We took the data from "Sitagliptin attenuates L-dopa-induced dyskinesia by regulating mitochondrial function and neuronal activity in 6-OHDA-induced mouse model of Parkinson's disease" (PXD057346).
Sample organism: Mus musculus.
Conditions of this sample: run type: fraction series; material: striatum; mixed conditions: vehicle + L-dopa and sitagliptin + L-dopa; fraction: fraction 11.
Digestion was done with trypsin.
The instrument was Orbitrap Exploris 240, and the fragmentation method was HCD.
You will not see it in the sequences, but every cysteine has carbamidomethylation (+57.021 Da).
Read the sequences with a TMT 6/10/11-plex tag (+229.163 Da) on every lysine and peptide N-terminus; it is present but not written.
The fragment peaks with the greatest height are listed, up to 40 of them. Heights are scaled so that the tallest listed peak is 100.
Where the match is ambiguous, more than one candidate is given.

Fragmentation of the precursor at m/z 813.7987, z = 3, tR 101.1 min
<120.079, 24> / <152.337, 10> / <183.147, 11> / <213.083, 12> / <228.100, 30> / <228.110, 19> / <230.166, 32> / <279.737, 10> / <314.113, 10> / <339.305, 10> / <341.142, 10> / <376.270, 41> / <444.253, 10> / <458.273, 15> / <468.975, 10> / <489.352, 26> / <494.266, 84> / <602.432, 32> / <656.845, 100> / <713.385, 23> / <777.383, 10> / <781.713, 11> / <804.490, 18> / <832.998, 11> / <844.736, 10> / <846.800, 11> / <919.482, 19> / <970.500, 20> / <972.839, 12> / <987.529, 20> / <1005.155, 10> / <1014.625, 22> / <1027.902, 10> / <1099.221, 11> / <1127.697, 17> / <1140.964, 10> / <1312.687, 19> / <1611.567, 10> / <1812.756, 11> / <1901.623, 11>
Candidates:
1) GTSQRLDLPDLPLSDLLK 0.90
Calculated mass: 2438.4150 Da
Precursor error: -16.7 ppm
Explained intensity: 61%
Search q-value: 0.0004
From protein: Cytospin-B (Specc1, Q5SXY1)
Protein positions: 880-897
Organism: Mus musculus
Assigned peaks:
mz,ion
213.08,internal PD
230.17,whole tag
376.27,y(1)+
489.35,y(2)+
494.27,b(7)++
602.43,y(3)+
656.85,b(10)++
713.39,b(11)++
804.49,y(5)+
919.48,b(15)++
970.50,b(7)-NH3+
987.53,b(7)+
1014.63,y(7)+
1127.70,y(8)+
1312.69,b(10)+